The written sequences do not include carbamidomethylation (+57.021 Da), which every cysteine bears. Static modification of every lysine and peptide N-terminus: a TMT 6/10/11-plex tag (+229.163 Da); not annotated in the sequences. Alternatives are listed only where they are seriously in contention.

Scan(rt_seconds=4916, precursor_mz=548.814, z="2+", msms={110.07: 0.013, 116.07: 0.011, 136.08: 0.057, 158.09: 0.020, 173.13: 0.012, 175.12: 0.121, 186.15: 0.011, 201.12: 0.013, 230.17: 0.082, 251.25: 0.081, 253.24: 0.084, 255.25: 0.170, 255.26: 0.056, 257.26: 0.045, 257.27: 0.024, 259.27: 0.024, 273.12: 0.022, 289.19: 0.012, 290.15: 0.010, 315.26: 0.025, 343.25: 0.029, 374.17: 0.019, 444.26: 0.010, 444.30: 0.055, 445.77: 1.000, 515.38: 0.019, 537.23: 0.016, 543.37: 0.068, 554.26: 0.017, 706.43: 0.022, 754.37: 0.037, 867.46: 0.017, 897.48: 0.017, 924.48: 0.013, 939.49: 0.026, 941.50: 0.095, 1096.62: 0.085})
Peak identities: [(175.12, "y(1)"), (290.15, "y(2)"), (554.26, "y(4)"), (754.37, "y(6)"), (343.25, "b(1)"), (444.30, "b(2)"), (543.37, "b(3)"), (706.43, "b(4)"), (158.09, "y(1)-NH3"), (273.12, "y(2)-NH3"), (374.17, "y(3)-NH3"), (537.23, "y(4)-NH3"), (315.26, "a(1)"), (515.38, "a(3)"), (1096.62, "parent"), (136.08, "immonium Y"), (230.17, "cleaved tag")]
Peptide matches:
1. LTVYTDR [very strong, 99%]
Calculated monoisotopic mass: 1095.6127 Da

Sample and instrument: The origin of the sample is Cyprinodon variegatus. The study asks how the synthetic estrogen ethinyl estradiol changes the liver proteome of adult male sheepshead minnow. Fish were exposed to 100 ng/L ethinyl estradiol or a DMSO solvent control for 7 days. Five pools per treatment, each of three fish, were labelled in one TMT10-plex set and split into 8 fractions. Recorded for this sample: run type: fraction series; material: liver; sex: male; TMT mix: 5 ethinyl estradiol 100 ng/L pools and 5 solvent control (DMSO) pools; time: 7 days exposure. Proteolytic enzyme: trypsin. For these measurements the instrument was LTQ Orbitrap Elite.